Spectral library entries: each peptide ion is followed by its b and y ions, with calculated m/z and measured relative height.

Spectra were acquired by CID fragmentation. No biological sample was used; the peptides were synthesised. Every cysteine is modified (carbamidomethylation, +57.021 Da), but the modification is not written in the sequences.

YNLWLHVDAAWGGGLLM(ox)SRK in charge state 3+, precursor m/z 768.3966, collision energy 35
269.144(1.3) y4²⁺, 278.114(23.8) b2, 303.214(1.0) y2, 325.686(3.0) y5²⁺, 382.228(0.9) y6²⁺, 390.246(4.6) y3, 391.198(15.7) b3, 410.739(2.8) y7²⁺
414.214(3.4) b6²⁺, 439.250(5.7) y8²⁺, 463.748(0.7) b7²⁺, 467.761(5.7) y9²⁺, 521.261(2.8) b8²⁺, 537.281(6.3) y4, 560.800(15.2) y10²⁺, 577.277(10.3) b4
592.298(2.4) b10²⁺, 596.319(5.5) y11²⁺, 631.837(10.8) y12²⁺, 650.365(13.2) y5, 689.351(20.1) y13²⁺, 690.361(16.8) b5, 738.885(30.5) y14²⁺, 742.359(6.9) b13²⁺
763.449(0.3) y6, 807.414(58.9) y15²⁺, 820.471(3.6) y7, 827.412(7.1) b15²⁺, 827.420(7.1) b6, 863.956(100.0) y16²⁺, 877.492(8.5) y8, 883.954(3.1) b16²⁺
926.488(7.9) b7, 934.514(24.2) y9, 956.996(98.9) y17²⁺, 957.472(98.9) b17²⁺, 1000.988(1.7) b18²⁺, 1013.538(45.3) y18²⁺, 1041.515(5.3) b8, 1079.039(6.5) b19²⁺
1112.552(5.0) b9, 1120.593(5.9) y10, 1183.589(13.6) b10, 1191.630(1.8) y11, 1262.667(3.2) y12, 1369.669(3.6) b11, 1377.694(2.2) y13, 1426.690(1.5) b12
1476.763(1.0) y14, 1540.733(1.0) b14, 1613.822(0.2) y15, 1653.817(0.7) b15

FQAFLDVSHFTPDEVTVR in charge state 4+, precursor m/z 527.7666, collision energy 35
175.119(10.6) y1, 188.121(1.1) y3²⁺, 274.187(25.2) y2, 276.134(71.3) b2, 302.177(4.7) y5²⁺, 347.171(15.9) b3, 375.235(46.6) y3, 408.217(20.9) y7²⁺
474.303(29.1) y4, 494.240(8.8) b4, 501.248(11.0) y13³⁺, 523.259(0.5) b9²⁺, 532.275(1.4) y9²⁺, 587.965(46.4) y15³⁺, 600.804(12.3) y10²⁺, 603.346(16.3) y5
607.324(12.2) b5, 644.320(10.2) y11²⁺, 647.317(100.0) b11²⁺, 654.330(6.3) y17³⁺, 693.854(6.5) y12²⁺, 718.373(8.0) y6, 722.351(31.3) b6, 753.357(36.2) b13²⁺
807.910(8.1) y14²⁺, 815.426(4.3) y7, 817.878(55.5) b14²⁺, 821.419(3.0) b7, 881.444(2.6) y15²⁺, 908.451(1.6) b8, 916.473(0.8) y8, 917.936(1.7) b16²⁺
967.470(0.2) b17²⁺, 980.992(0.9) y17²⁺, 1045.510(1.0) b9, 1192.579(0.6) b10, 1200.601(0.4) y10, 1293.626(6.6) b11

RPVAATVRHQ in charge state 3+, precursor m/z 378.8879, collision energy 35
147.076(17.6) y1, 212.637(0.6) b4²⁺, 220.622(0.3) y3²⁺, 248.156(3.9) b5²⁺, 254.161(2.4) b2, 270.156(7.8) y4²⁺, 284.135(6.1) y2, 298.679(5.1) b6²⁺
320.680(18.4) y5²⁺, 348.214(1.7) b7²⁺, 353.230(8.5) b3, 356.198(8.2) y6²⁺, 391.717(2.1) y7²⁺, 424.267(17.6) b4, 426.264(35.7) b8²⁺, 440.236(14.9) y3
441.251(4.0) y8²⁺, 489.778(8.0) y9²⁺, 494.794(100.0) b9²⁺, 495.304(92.5) b5, 539.305(19.3) y4, 596.352(7.0) b6, 640.353(9.6) y5, 695.420(1.6) b7
711.390(2.9) y6, 782.427(1.0) y7, 851.521(3.3) b8, 881.495(0.1) y8, 978.548(0.2) y9

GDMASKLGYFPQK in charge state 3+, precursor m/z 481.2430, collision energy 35
138.089(0.1) y2²⁺, 147.113(1.7) y1, 173.056(4.9) b2, 260.150(12.0) y4²⁺, 275.171(0.7) y2, 295.634(0.6) b6²⁺, 304.096(6.5) b3, 341.682(2.3) y5²⁺
352.176(1.8) b7²⁺, 370.192(3.5) y6²⁺, 372.224(9.5) y3, 375.133(7.6) b4, 380.687(2.5) b8²⁺, 426.734(3.3) y7²⁺, 462.165(37.6) b5, 462.218(37.6) b9²⁺
490.782(5.2) y8²⁺, 519.293(6.9) y4, 534.298(70.9) y9²⁺, 535.752(5.1) b10²⁺, 569.816(100.0) y10²⁺, 584.279(1.5) b11²⁺, 590.260(2.9) b6, 635.337(96.2) y11²⁺
648.308(11.7) b12²⁺, 682.356(4.3) y5, 692.850(0.7) y12²⁺, 703.344(1.2) b7, 739.377(6.4) y6, 760.366(0.6) b8, 852.461(1.0) y7, 923.429(0.4) b9
1070.498(0.2) b10, 1167.550(0.1) b11

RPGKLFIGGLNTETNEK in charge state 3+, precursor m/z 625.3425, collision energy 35
246.127(1.8) y4²⁺, 254.161(20.7) b2, 276.155(3.4) y2, 276.684(3.8) b5²⁺, 310.648(3.4) y5²⁺, 311.183(4.0) b3, 350.219(8.1) b6²⁺, 361.172(2.7) y6²⁺
390.198(9.7) y3, 406.761(28.9) b7²⁺, 418.193(2.0) y7²⁺, 435.271(8.0) b8²⁺, 439.278(18.4) b4, 463.782(16.4) b9²⁺, 491.246(42.6) y4, 503.246(3.2) y9²⁺
520.324(48.6) b10²⁺, 531.757(6.1) y10²⁺, 552.362(34.4) b5, 577.346(42.7) b11²⁺, 588.299(15.2) y11²⁺, 620.289(6.0) y5, 627.870(0.8) b12²⁺, 661.833(4.5) y12²⁺
692.391(25.5) b13²⁺, 699.430(28.3) b6, 718.375(2.2) y13²⁺, 721.336(59.3) y6, 742.915(15.0) b14²⁺, 782.422(3.7) y14²⁺, 799.936(19.7) b15²⁺, 810.933(7.0) y15²⁺
812.514(23.6) b7, 835.379(100.0) y7, 859.460(18.8) y16²⁺, 864.457(38.9) b16²⁺, 869.536(13.3) b8, 926.557(16.4) b9, 948.463(15.3) y8, 1005.485(30.1) y9
1039.641(9.5) b10, 1062.506(87.5) y10, 1153.684(1.2) b11, 1175.590(7.6) y11, 1254.732(0.1) b12, 1322.659(0.9) y12, 1383.774(0.5) b13

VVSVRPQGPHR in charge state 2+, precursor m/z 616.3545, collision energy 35
175.119(7.4) y1, 199.144(5.3) b2, 271.176(0.1) b5²⁺, 286.176(5.7) b3, 297.659(0.8) y5²⁺, 312.178(1.0) y2, 346.185(3.1) y6²⁺, 383.732(1.1) b7²⁺
385.245(2.1) b4, 409.231(4.3) y3, 412.243(1.2) b8²⁺, 424.236(2.9) y7²⁺, 460.769(2.9) b9²⁺, 466.252(13.9) y4, 473.770(7.7) y8²⁺, 517.286(12.4) y9²⁺
529.299(18.2) b10²⁺, 541.346(43.3) b5, 566.820(6.1) y10²⁺, 594.311(20.9) y5, 638.398(1.7) b6, 691.363(93.4) y6, 766.457(9.9) b7, 823.478(10.4) b8
847.465(1.4) y7, 920.531(3.2) b9, 946.533(0.6) y8, 1033.565(1.5) y9, 1057.590(100.0) b10

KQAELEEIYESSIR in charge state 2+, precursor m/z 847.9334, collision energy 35
257.161(2.6) b2, 288.203(2.8) y2, 328.198(4.9) b3, 375.235(7.7) y3, 457.241(8.1) b4, 462.267(42.9) y4, 471.251(1.3) b8²⁺, 498.753(2.0) y8²⁺
563.275(1.1) y9²⁺, 570.325(13.9) b5, 591.310(31.2) y5, 617.304(2.7) b10²⁺, 684.338(4.6) y11²⁺, 699.367(22.5) b6, 704.336(0.6) b12²⁺, 754.373(100.0) y6
760.878(1.6) b13²⁺, 783.886(26.7) y13²⁺, 828.410(18.9) b7, 867.457(53.8) y7, 941.494(28.8) b8, 996.500(72.8) y8, 1104.557(14.6) b9, 1125.542(88.8) y9
1233.600(19.1) b10, 1238.626(67.8) y10, 1320.632(5.4) b11, 1367.669(36.6) y11, 1407.664(2.3) b12, 1438.706(81.8) y12, 1520.748(4.9) b13, 1566.765(21.2) y13

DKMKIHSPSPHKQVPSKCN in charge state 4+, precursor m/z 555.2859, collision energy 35
168.426(0.7) b4³⁺, 188.088(0.2) b3²⁺, 206.121(0.1) b5³⁺, 211.097(1.2) y3²⁺, 244.129(11.4) b2, 252.136(0.7) b4²⁺, 293.091(8.8) y2, 303.139(13.0) y5²⁺
308.678(1.6) b5²⁺, 313.169(7.7) b8³⁺, 320.836(2.3) y8³⁺, 342.180(4.0) b9³⁺, 352.673(2.5) y6²⁺, 366.522(1.9) y9³⁺, 374.531(1.9) b10³⁺, 375.170(7.6) b3
377.207(13.1) b6²⁺, 398.873(3.6) y10³⁺, 416.703(2.1) y7²⁺, 420.217(4.1) b11³⁺, 420.723(21.9) b7²⁺, 421.186(21.9) y3, 427.884(2.8) y11³⁺, 460.235(12.3) y12³⁺
469.250(6.0) b8²⁺, 480.750(56.7) y8²⁺, 503.265(10.6) b4, 505.601(27.1) b13³⁺, 508.218(19.8) y4, 512.766(12.0) b9²⁺, 538.624(44.5) b14³⁺, 549.280(0.1) y9²⁺
561.292(2.5) b10²⁺, 572.626(14.5) y15³⁺, 597.806(17.2) y10²⁺, 605.271(100.0) y5, 615.325(17.0) y16³⁺, 616.349(18.8) b5, 629.822(87.8) b11²⁺, 641.322(9.7) y11²⁺
642.684(22.0) b17³⁺, 689.848(86.1) y12²⁺, 696.028(20.1) b18³⁺, 701.703(12.4) y18³⁺, 704.340(26.2) y6, 733.364(28.3) y13²⁺, 753.408(12.8) b6, 757.898(14.6) b13²⁺
801.894(2.6) y14²⁺, 807.433(9.3) b14²⁺, 832.398(10.3) y7, 840.440(7.4) b7, 855.959(0.9) b15²⁺, 858.436(3.0) y15²⁺, 899.475(1.1) b16²⁺, 922.483(0.7) y16²⁺
937.492(0.4) b8, 960.493(1.5) y8, 963.523(0.4) b17²⁺, 1024.524(0.6) b9, 1043.538(0.1) b18²⁺, 1052.051(0.2) y18²⁺, 1097.552(0.2) y9, 1121.577(0.1) b10
1194.605(0.1) y10, 1258.636(0.3) b11, 1378.690(0.1) y12